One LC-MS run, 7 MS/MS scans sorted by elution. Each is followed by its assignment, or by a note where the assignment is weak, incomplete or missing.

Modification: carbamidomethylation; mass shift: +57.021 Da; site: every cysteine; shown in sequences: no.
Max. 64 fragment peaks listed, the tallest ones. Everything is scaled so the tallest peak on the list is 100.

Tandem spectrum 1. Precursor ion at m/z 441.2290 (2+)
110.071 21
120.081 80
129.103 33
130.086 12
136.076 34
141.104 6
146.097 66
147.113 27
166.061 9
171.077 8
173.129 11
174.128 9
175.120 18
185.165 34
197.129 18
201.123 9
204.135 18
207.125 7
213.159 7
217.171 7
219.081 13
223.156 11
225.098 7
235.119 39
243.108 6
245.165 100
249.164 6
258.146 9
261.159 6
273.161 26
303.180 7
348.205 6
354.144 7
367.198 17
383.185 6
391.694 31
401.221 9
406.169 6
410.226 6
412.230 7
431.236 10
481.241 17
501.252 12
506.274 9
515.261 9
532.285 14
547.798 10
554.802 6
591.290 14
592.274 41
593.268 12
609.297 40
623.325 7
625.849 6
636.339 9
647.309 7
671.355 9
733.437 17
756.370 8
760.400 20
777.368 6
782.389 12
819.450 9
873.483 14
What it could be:
#1 (+26)-VFQNYGK [likely]
Precursor neutral mass: 880.443 Da
Marked peaks:
147.113: y1
204.135: y2
367.198: y3
481.241: y4
609.297: y5
756.370: y6
273.161: b2
401.221: b3
515.261: b4
129.103: y1-H2O
130.086: y1-NH3
592.274: y5-NH3
245.165: a2
243.108: QN internal
120.081: immonium F
136.076: immonium Y

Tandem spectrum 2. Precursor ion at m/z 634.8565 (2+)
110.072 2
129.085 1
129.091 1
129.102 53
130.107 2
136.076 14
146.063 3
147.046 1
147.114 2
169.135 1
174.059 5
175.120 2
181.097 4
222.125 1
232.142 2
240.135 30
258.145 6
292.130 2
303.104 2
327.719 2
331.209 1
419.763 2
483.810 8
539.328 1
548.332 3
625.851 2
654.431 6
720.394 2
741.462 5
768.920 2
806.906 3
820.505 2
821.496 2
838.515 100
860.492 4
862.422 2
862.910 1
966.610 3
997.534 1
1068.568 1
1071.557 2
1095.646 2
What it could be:
#1 SLAHPNLFIEK [likely]
Precursor neutral mass: 1267.698 Da
Marked peaks:
147.114: y1
860.492: y7
997.534: y8
1068.568: y9
129.102: y1-H2O
258.145: y2-H2O
625.851: precursor-H2O^2
110.072: immonium H
130.107: y1-H2O isotope

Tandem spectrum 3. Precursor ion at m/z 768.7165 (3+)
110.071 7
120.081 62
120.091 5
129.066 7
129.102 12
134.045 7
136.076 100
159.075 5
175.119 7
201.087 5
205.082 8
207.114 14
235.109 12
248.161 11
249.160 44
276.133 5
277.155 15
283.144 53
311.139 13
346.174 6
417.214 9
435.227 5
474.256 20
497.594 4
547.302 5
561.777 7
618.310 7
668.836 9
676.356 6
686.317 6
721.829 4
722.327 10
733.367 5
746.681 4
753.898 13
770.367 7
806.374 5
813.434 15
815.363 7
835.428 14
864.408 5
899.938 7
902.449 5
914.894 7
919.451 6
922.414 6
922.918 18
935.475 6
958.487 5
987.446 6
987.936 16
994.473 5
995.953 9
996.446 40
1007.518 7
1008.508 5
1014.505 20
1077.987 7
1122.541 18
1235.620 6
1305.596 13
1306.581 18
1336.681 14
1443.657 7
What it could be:
#1 YLSAAEYGITIN(deam)GHPEIPETK [near certain]
Modifications: deamidation on N12 | Precursor neutral mass: 2303.128 Da | Residues whose order the peaks leave open: Y1-L2, S3-A4, G8-I9, G13-H14, P15-I17, P18-E19, T20-K21
Marked peaks:
248.161: y2
474.256: y4
813.434: y7
1007.518: y9
1122.541: y10
561.777: y10^2
1235.620: y11
618.310: y11^2
1336.681: y12
668.836: y12^2
753.898: y14^2
835.428: y15^2
899.938: y16^2
935.475: y17^2
1014.505: y19^2
277.155: b2
435.227: b4
129.102: y1-H2O
346.174: b3-H2O
417.214: b4-H2O
249.160: a2
159.075: SA internal
201.087: AE internal
110.071: immonium H
136.076: immonium Y

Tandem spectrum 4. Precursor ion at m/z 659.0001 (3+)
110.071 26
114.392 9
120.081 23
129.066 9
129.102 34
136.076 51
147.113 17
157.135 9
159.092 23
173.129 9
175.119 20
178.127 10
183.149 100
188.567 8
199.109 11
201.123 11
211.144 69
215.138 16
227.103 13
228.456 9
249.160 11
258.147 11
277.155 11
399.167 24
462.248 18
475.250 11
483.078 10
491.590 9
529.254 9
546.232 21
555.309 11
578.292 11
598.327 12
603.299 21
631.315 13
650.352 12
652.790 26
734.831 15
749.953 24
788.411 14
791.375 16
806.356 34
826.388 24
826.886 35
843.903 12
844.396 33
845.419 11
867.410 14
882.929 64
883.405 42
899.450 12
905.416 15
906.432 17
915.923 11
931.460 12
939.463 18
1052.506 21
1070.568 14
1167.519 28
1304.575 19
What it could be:
#1 PLIALYHDFVSDEEAQK [near certain]
Modifications: none | Precursor neutral mass: 1973.978 Da | Residues whose order the peaks leave open: A4-Y6, S11-E13, E14-Q16
Marked peaks:
147.113: y1
475.250: y4
806.356: y7
905.416: y8
1052.506: y9
1167.519: y10
1304.575: y11
652.790: y11^2
826.388: y14^2
882.929: y15^2
939.463: y16^2
211.144: b2
462.248: b8^2
1070.568: b9
129.102: y1-H2O
258.147: y2-NH3
906.432: b16-NH3^2
183.149: a2
249.160: LY-CO internal
277.155: LY internal
110.071: immonium H
120.081: immonium F
136.076: immonium Y
826.886: y14^2 isotope

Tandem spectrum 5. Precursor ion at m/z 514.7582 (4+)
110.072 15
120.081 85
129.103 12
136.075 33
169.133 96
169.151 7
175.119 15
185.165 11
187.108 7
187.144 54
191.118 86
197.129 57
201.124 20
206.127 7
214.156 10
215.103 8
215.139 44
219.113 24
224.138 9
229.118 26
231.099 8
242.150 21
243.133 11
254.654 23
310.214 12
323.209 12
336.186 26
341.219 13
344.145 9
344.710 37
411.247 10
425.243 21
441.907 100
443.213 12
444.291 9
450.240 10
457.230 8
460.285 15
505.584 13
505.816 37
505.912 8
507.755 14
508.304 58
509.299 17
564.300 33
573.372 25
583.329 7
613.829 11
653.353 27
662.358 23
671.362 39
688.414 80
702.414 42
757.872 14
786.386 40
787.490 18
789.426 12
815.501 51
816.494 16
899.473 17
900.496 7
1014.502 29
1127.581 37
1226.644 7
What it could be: no confident match
Precursor neutral mass: 2055.004 Da

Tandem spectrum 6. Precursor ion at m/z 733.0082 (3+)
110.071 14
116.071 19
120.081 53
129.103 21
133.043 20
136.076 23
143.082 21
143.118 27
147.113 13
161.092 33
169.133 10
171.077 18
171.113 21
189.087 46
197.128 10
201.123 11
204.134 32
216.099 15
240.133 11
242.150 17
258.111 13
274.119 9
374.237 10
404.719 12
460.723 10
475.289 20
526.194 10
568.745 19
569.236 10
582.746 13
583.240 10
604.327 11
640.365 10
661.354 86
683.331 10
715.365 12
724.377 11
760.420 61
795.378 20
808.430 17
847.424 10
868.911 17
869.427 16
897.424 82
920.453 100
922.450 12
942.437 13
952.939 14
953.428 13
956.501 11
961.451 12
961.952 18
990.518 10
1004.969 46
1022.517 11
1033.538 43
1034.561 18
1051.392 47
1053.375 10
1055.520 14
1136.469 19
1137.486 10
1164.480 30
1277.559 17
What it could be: unknown
Precursor neutral mass: 2196.003 Da

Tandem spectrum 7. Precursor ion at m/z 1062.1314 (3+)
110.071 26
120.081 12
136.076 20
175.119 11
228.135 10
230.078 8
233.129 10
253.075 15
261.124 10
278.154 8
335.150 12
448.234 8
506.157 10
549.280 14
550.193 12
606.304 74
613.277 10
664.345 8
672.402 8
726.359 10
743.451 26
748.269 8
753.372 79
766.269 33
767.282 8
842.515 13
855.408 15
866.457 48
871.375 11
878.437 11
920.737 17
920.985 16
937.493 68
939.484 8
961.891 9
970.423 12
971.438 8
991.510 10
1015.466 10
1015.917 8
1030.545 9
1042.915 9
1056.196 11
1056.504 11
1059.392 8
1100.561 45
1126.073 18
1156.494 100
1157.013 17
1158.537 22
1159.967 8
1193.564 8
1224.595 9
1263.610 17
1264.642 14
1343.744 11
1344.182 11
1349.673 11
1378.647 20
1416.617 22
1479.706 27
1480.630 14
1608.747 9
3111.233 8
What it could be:
#1 NN(deam)VFHLEDGEPYCETDYYALFGTICR [toss-up]
#2 N(deam)NVFHLEDGEPYCETDYYALFGTICR [toss-up]
The peaks do not settle the modification site.
Precursor neutral mass: 3183.372 Da
Marked peaks (first sequence):
175.119: y1
335.150: y2
448.234: y3
549.280: y4
606.304: y5
753.372: y6
866.457: y7
937.493: y8
1100.561: y9
1263.610: y10
1378.647: y11
1479.706: y12
1608.747: y13
230.078: b2
613.277: b5
726.359: b6
855.408: b7
970.423: b8
1156.494: b10
1416.617: b12
1042.915: b17^2
1159.967: b19^2
233.129: PY-CO internal
261.124: PY internal
506.157: CETD internal
766.269: PYCETD internal
110.071: immonium H
120.081: immonium F
136.076: immonium Y

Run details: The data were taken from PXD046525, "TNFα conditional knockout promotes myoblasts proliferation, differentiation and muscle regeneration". Sampled organism(s): Mus musculus. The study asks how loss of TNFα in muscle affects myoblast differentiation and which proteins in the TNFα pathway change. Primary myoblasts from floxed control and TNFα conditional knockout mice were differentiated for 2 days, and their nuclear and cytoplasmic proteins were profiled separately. Sample conditions: material: primary myoblasts; genotype: floxed control (Tnf flox); time: 2 days differentiation; extract: nuclear protein fraction. Peptides were produced with trypsin as the protease. Setup: Orbitrap Exploris 480, HCD.